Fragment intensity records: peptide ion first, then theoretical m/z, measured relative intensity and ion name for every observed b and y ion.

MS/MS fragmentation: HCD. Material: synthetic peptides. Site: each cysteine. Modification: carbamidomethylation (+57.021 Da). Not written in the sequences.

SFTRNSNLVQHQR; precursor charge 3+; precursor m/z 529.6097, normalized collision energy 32
175.119:196 "y1"
220.622:87 "y3²⁺"
235.108:87 "b2"
303.178:174 "y2"
334.185:109 "y5²⁺"
390.727:43 "y6²⁺"
404.191:109 "b7²⁺"
440.236:413 "y3"
460.733:130 "b8²⁺"
491.265:43 "y8²⁺"
548.286:43 "y9²⁺"
568.295:1000 "y4"
606.299:43 "b5"
667.363:391 "y5"
676.861:239 "y11²⁺"
693.331:65 "b6"
750.395:109 "y12²⁺"
780.448:87 "y6"
807.374:674 "b7"
920.458:478 "b8"
1019.527:130 "b9"
1147.585:43 "b10"

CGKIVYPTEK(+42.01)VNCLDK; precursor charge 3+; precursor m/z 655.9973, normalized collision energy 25
147.113:240 "y1"
361.189:90 "b6²⁺"
409.715:100 "b7²⁺"
459.739:140 "y7²⁺"
460.239:150 "b8²⁺"
524.261:80 "y8²⁺"
535.254:140 "y4"
558.307:420 "b5"
609.813:330 "b10²⁺"
623.311:810 "y10²⁺"
649.297:1000 "y5"
721.370:980 "b6"
748.366:690 "y6"
918.471:530 "y7"
919.471:320 "b8"
1047.514:520 "y8"
1048.513:290 "b9"
1148.562:260 "y9"

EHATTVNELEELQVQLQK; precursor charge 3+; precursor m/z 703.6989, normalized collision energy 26
147.113:339 "y1"
267.109:89 "b2"
275.171:268 "y2"
338.146:54 "b3"
372.224:36 "y6²⁺"
377.180:71 "b7²⁺"
388.255:518 "y3"
428.766:125 "y7²⁺"
439.194:54 "b4"
441.701:428 "b8²⁺"
498.243:232 "b9²⁺"
516.314:696 "y4"
540.241:89 "b5"
557.809:54 "y9²⁺"
562.765:322 "b10²⁺"
615.382:804 "y5"
627.286:464 "b11²⁺"
639.310:303 "b6"
683.828:143 "b12²⁺"
743.441:929 "y6"
747.857:161 "b13²⁺"
753.353:250 "b7"
797.391:143 "b14²⁺"
856.525:500 "y7"
861.421:71 "b15²⁺"
882.395:1000 "b8"
917.963:71 "b16²⁺"
985.568:518 "y8"
995.479:357 "b9"
1114.610:554 "y9"
1124.522:214 "b10"
1227.694:71 "y10"
1253.564:339 "b11"
1366.649:89 "b12"
1494.707:36 "b13"